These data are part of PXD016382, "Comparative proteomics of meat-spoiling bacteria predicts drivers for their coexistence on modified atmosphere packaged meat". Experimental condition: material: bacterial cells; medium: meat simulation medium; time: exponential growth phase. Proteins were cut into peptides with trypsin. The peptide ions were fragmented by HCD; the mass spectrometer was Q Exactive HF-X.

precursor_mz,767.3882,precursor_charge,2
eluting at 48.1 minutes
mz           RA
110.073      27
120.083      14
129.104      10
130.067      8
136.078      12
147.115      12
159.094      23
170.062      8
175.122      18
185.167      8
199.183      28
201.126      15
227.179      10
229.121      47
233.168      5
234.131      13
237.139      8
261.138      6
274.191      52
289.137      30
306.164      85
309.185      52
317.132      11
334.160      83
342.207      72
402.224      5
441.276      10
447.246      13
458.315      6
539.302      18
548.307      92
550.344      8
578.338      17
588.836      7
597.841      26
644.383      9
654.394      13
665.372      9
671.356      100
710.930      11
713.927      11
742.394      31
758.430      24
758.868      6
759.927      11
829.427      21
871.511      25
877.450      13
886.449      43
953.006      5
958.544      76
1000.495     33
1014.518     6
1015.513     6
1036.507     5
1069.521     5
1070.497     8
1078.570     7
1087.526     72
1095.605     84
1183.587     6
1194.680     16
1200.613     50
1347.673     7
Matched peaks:
y1 +R 175.122
y2 +V 274.191
y6 671.356
y7 +A 742.394
y8 +S 829.427
y9 +G 886.449
y10 +N 1000.495
y11 +S 1087.526
y12 +L 1200.613
y13 +F 1347.673
b2 +WF 334.160
b3 +L 447.246
y11-18 1069.521
y11-17 1070.497
y12-17 1183.587
a2 306.164
prec-17^2 758.868
internal LS 201.126
immonium F 120.083
immonium W 159.094
Possible identities:
- WFLSNGSAPGQDVR (0.99)
Calculated monoisotopic mass: 1532.7372 Da | Error: +16.1 ppm | Explained intensity: 44% | Bonds covered: 10 of 13 | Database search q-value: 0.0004 | Measured neutral mass: 1532.762 Da | Order not shown by the fragments: P9-D12